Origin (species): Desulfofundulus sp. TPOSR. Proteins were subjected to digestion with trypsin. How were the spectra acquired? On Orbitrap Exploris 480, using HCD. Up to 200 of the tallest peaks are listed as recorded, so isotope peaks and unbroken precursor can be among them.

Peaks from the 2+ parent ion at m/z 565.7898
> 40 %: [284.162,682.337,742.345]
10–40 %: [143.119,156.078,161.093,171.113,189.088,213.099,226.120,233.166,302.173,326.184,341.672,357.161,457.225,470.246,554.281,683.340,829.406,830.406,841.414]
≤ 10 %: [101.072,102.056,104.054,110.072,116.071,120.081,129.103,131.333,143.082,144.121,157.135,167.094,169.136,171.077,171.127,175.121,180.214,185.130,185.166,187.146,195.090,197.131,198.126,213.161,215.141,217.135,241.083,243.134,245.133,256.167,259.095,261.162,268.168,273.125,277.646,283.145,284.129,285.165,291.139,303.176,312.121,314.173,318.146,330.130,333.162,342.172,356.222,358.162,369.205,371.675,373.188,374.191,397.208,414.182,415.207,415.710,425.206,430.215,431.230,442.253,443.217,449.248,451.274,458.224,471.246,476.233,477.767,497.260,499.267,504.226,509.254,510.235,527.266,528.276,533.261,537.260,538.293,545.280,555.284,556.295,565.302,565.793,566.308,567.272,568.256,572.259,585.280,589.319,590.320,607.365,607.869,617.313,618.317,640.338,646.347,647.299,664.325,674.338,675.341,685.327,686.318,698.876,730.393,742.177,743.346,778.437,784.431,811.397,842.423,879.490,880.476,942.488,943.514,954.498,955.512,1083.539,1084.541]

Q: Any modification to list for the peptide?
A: No.

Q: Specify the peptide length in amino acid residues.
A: Residues: 10.

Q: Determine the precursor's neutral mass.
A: 1129.565 Da. Working: subtract the proton mass 1.00728 from the m/z, then multiply by 2.

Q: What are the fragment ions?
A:
156.078  y1
213.099  y2
326.184  y3
457.225  y4
585.280  y5
682.337  y6
341.672  y6 2+
829.406  y7
415.207  y7 2+
942.488  y8
189.088  b2
302.173  b3
195.090  y2-H2O
568.256  y5-NH3
333.162  y6-NH3 2+
171.077  b2-H2O
284.162  b3-H2O
431.230  b4-H2O
161.093  a2
565.793  p 2+
143.119  int. IG-CO
171.113  int. IG
187.146  int. TI-CO
197.131  int. TI-H2O
198.126  int. PQ-CO
215.141  int. TI
226.120  int. PQ
233.166  int. IF-CO
245.133  int. MI
261.162  int. IF
357.161  int. PQM
373.188  int. FPQ
430.215  int. QMIG
470.246  int. PQMI
504.226  int. FPQM
527.266  int. PQMIG
101.072  immonium Q
104.054  immonium M
110.072  immonium H
120.081  immonium F
144.121  int. IG-CO isotope
285.165  b3-H2O isotope
303.176  b3 isotope
342.172  y6 2+ isotope
358.162  int. PQM isotope
415.710  y7 2+ isotope
458.224  y4 isotope
471.246  int. PQMI isotope
683.340  y6 isotope
830.406  y7 isotope

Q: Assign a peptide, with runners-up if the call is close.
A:
#1 STIFPQMIGH (very strong, 99%)